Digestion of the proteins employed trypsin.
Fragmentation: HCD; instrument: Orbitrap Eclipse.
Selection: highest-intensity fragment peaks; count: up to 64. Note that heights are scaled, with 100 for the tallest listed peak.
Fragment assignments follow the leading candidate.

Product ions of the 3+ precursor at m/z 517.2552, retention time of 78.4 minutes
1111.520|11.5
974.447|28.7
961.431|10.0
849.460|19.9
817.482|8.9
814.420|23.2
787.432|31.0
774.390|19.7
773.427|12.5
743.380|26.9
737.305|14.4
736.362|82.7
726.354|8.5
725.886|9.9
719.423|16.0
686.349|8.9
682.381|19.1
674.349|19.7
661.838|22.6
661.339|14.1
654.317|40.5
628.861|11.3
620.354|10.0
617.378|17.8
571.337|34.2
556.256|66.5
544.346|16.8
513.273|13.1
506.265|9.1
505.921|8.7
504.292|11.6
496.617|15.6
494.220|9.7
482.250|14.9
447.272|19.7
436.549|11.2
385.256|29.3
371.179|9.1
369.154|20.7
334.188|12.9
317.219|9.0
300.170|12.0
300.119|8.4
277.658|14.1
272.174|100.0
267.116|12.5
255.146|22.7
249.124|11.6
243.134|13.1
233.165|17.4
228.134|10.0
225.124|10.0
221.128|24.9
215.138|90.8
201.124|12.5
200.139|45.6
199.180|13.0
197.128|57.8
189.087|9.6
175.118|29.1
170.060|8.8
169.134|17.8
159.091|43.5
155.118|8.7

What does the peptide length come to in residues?
Number of residues: 13.

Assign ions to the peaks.
175.118 -> y1+ +R, 272.174 -> y2+ +P, 385.256 -> y3+ +L, 571.337 -> y4+ +W, 686.349 -> y5+ +D, 743.380 -> y6+ +G, 814.420 -> y7+ +A, 974.447 -> y8+ +C(cam), 1111.520 -> y9+ +H, 556.256 -> y9++, 654.317 -> y11++ +PV, 436.549 -> y11+++, 243.134 -> b2+ +EL, 255.146 -> y2-NH3+, 277.658 -> y4-NH3++, 726.354 -> y6-NH3+, 225.124 -> b2-H2O+, 961.431 -> b9-H2O+, 215.138 -> a2+, 169.134 -> internal PV-CO, 197.128 -> internal PV, 300.170 -> internal WL, 334.188 -> internal PVH, 447.272 -> internal LPVH, 494.220 -> internal PVHC(cam), 159.091 -> Imm-W

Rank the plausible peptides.
ELPVHC(cam)AGDWLPR (prob. 0.99)